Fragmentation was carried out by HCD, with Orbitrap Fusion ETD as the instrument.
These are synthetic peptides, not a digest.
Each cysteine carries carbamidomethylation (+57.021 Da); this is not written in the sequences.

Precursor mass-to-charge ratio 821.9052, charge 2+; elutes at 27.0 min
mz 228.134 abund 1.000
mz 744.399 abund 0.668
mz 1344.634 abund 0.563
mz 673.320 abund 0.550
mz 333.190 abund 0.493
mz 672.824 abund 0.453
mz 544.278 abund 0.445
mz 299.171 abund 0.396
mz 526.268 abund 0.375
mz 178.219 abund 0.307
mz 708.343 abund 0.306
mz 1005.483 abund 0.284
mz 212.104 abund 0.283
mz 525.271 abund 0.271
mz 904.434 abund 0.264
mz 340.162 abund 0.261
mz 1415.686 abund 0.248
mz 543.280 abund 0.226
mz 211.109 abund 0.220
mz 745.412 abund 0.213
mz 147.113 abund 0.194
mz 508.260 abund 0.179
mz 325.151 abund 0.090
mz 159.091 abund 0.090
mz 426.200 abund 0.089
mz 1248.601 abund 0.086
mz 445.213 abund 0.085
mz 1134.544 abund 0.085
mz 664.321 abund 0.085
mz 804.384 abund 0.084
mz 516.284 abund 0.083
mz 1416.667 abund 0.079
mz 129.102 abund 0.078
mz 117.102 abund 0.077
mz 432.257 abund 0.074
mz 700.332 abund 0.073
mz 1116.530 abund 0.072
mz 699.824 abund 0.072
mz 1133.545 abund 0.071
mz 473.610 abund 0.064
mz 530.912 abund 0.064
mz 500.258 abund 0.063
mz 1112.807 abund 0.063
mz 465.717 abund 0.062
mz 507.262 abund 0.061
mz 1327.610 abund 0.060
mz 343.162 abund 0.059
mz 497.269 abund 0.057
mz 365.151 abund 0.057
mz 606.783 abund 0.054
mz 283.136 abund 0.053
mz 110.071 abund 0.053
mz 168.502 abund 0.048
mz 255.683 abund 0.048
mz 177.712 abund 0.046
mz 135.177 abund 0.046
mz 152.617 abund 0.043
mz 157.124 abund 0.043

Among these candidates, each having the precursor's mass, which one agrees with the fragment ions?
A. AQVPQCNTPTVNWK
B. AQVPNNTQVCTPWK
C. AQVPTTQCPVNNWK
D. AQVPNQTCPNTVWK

AQVPNQTCPNTVWK, choice D. Totals of matched b and y ions: 6 for A, 6 for B, 6 for C and 10 for D.

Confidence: 0.99
Fragment ions: y1-H2O = 129.10 | y1 = 147.11 | immonium W = 159.09 | b3 = 299.17 | y2 = 333.19 | internal PNQ = 340.16 | y3 = 432.26 | y4-NH3 = 516.28 | y11-NH3 2+ = 664.32 | y11 2+ = 672.82 | y11 2+ iso1 = 673.32 | y6 = 744.40 | y6 iso1 = 745.41 | y7 = 904.43 | y8 = 1005.48 | y9-NH3 = 1116.53 | y9 = 1133.55 | y9 iso1 = 1134.54 | y11-NH3 = 1327.61 | y11 = 1344.63